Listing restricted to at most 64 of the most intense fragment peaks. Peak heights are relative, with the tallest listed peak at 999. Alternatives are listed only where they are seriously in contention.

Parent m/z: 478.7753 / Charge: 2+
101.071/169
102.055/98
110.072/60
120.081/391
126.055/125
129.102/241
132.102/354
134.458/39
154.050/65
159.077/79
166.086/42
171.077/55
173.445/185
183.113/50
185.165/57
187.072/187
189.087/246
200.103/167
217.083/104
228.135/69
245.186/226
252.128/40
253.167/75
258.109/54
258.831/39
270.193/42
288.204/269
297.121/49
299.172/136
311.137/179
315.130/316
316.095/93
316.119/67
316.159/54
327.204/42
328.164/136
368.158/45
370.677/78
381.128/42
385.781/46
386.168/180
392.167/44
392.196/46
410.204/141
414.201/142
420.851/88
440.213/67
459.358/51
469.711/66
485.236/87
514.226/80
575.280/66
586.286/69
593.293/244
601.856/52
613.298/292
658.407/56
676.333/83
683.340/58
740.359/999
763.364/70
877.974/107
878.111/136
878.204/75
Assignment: GEQAQVVII
Certainty: secure, 99%
Calculated monoisotopic mass: 955.5338 Da
Backbone bonds with an ion: 7 of 8
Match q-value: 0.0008
From protein: Clathrin heavy chain 1 (CLTC, Q00610)
Position in protein: 45-53
Organism: Homo sapiens
Observed mass: 955.536 Da
Interpreted peaks: 101.07: imm(Q), 102.06: imm(E), 132.10: y1, 159.08: a2, 187.07: b2, 245.19: y2, 297.12: b3-18, 299.17: AQV internal, 315.13: b3, 327.20: QVV internal, 328.16: QAQ internal, 368.16: b4-18, 386.17: b4, 514.23: b5, 613.30: b6

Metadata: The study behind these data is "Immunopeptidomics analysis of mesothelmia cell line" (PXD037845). Sample from Homo sapiens. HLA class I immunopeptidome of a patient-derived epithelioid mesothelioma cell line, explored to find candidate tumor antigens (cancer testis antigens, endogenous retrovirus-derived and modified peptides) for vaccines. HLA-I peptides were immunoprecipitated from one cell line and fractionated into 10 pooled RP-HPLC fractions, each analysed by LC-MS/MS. No protease was added before measurement. Instrument | Orbitrap Fusion.